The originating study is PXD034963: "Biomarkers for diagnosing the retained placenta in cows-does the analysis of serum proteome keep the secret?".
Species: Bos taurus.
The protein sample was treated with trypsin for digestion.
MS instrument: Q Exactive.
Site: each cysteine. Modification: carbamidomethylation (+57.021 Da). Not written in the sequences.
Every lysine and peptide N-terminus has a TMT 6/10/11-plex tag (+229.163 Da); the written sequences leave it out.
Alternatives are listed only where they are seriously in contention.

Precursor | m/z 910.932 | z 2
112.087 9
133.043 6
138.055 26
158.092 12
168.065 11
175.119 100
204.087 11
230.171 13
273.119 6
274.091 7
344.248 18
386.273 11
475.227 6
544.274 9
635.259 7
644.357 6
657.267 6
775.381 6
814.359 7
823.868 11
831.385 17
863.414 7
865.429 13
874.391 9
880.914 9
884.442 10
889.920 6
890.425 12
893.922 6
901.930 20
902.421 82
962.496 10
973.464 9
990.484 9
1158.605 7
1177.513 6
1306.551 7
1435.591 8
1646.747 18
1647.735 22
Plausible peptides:
  REECSVPVCGQDR - very high
Monoisotopic mass: 1819.8508 Da | Intensity explained: 70% | Cleavages seen: 8 of 12 | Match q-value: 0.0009 | Species: Bos taurus | Residues the ladder does not order: C4-V6, G10-D12
Assignments: 112.087 (immonium R-NH3), 133.043 (immonium C(cam)), 158.092 (y1-NH3), 175.119 (y1), 230.171 (cleaved tag), 273.119 (y2-NH3), 386.273 (b1), 475.227 (y4), 544.274 (b7^2+), 635.259 (y5), 644.357 (b3), 657.267 (PVCGQD internal), 814.359 (y7-NH3), 823.868 (b12^2+), 831.385 (y7), 874.391 (b5-NH3), 901.930 (precursor-H2O^2+), 902.421 (precursor-NH3^2+), 962.496 (a6), 973.464 (b6-NH3), 990.484 (b6), 1177.513 (y10), 1306.551 (y11), 1435.591 (y12), 1646.747 (b12)